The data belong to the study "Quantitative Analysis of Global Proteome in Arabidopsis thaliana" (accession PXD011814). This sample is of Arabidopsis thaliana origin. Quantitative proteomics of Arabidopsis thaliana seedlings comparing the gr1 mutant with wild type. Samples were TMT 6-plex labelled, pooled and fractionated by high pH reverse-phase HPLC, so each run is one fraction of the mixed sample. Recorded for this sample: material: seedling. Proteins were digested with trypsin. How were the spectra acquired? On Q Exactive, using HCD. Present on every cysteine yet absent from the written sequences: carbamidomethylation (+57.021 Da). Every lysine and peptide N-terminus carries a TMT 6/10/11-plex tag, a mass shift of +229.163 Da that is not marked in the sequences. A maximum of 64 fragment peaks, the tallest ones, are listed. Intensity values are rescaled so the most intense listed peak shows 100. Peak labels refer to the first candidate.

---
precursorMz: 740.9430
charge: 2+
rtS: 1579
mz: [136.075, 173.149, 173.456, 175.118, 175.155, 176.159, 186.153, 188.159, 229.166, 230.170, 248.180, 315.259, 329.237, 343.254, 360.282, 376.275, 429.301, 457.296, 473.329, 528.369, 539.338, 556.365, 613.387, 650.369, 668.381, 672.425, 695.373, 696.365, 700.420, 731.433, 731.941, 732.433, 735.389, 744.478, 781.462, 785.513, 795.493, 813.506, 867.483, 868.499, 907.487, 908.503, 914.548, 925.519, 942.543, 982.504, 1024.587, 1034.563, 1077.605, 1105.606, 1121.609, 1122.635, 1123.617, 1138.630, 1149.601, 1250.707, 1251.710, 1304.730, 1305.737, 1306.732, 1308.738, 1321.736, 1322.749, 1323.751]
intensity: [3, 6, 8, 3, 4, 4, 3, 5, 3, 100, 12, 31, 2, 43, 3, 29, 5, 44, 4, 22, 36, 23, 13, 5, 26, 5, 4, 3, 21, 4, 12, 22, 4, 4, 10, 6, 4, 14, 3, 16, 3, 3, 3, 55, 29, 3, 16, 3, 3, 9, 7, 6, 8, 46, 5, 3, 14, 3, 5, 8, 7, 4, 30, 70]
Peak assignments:
136.08,immonium Y
230.17,whole tag
315.26,a1
343.25,b1
376.28,y1
429.30,a2
457.30,b2
528.37,a3
539.34,y2
556.37,b3
613.39,b4
650.37,y3-H2O
668.38,y3
672.43,a5
700.42,b5
731.94,parent-H2O²⁺
732.43,parent-NH3²⁺
781.46,y4
785.51,a6
795.49,b6-H2O
813.51,b6
868.50,y5
914.55,a7
925.52,y6
942.54,b7
1024.59,y7
1105.61,b8
1121.61,y8-NH3
1138.63,y8
Best candidate: INVGSIEYK (prob. 99%)
Modified residues: only the fixed ones
Chemical formula: C62[13C]8H115N13[15N]2O19
Explained intensity: 72%
Cleavages seen: 8 of 8
Measured neutral mass: 1479.871 Da
Order not shown by the fragments: none